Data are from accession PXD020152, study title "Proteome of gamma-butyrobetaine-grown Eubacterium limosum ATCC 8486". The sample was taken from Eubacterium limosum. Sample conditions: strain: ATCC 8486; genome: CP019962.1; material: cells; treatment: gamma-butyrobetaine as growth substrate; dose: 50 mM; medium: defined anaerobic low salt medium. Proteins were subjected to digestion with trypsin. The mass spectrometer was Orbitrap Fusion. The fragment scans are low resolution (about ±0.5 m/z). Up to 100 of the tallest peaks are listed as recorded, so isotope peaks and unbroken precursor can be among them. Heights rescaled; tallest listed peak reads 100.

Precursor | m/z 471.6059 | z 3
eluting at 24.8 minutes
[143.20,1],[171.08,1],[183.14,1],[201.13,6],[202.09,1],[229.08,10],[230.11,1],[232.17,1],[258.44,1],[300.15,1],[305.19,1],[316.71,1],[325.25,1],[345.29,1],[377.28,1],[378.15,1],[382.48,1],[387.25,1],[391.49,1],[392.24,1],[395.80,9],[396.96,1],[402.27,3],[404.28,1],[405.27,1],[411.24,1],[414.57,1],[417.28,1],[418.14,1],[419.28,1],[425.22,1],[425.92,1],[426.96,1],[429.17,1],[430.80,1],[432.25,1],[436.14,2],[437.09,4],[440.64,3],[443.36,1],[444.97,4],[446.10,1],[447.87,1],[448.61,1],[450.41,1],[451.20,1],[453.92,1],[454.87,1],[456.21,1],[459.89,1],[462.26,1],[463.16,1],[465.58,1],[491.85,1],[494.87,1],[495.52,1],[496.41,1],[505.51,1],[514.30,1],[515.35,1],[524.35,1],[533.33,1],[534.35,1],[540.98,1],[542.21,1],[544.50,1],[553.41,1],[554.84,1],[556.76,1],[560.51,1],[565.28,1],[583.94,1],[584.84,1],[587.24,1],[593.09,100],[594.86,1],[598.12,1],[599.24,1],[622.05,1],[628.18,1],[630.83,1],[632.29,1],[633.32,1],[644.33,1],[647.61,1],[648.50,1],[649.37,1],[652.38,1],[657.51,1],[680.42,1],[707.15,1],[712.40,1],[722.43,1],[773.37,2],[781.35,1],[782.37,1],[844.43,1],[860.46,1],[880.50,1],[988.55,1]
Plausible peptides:
#1 VEPVKEVVEVGTK, 0.90
Modified residues: none
Chemical formula: C63H109N15O21
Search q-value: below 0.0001
Neutral mass: 1411.796 Da
Residues whose order the peaks leave open: V1-E2, P3-V8, E9-K13
Fragment ions: a2+ = 201.13 | b2+ = 229.08 | y11+++ = 395.80 | b8++ = 440.64 | y11++ = 593.09